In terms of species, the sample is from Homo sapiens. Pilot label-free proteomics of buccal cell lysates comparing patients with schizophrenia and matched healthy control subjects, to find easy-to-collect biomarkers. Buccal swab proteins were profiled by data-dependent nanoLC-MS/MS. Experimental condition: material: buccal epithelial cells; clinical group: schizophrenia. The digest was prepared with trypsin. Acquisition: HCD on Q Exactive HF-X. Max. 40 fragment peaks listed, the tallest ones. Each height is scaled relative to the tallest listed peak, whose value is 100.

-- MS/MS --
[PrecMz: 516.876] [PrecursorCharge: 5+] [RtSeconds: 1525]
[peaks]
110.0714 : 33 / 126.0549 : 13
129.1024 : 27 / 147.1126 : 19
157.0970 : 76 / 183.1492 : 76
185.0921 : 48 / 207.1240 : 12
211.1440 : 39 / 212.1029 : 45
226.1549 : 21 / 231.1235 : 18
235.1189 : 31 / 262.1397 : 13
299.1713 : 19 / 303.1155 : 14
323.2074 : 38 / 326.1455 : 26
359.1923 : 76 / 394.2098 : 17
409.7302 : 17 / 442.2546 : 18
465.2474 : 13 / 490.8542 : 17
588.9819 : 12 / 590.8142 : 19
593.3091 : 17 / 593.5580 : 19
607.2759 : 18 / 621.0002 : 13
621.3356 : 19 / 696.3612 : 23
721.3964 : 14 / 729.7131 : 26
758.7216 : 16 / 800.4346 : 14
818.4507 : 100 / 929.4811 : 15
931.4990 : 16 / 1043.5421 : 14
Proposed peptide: LPPSPNNPPKFPNPHQPPKHPDK, 90%
Mods: none; Share of listed intensity explained: 78%; Bonds covered: 9 of 22; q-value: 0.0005; Protein match: Mucin-7 (MUC7, Q8TAX7); Residues: 74-96; Order taken from the database: L1-P2, P3-N7, P8-F11, P12-N13, P14-Q16, P18-H20
Matched peaks:
y1	147.11
y2	262.14
y3	359.19
y6	721.40
y7	818.45
y7++	409.73
y10++	590.81
y10+++	394.21
y12++	696.36
y16+++	621.00
b2	211.14
y1-H2O	129.10
y7-H2O	800.43
y8-NH3	929.48
y8-NH3++	465.25
a2	183.15
internal PS-CO	157.10
internal PS	185.09
internal PH-CO	207.12
internal PN	212.10
internal PK	226.15
internal PH	235.12
internal PPK	323.21
internal PNN	326.15
immonium H	110.07
y16+++ isotope	621.34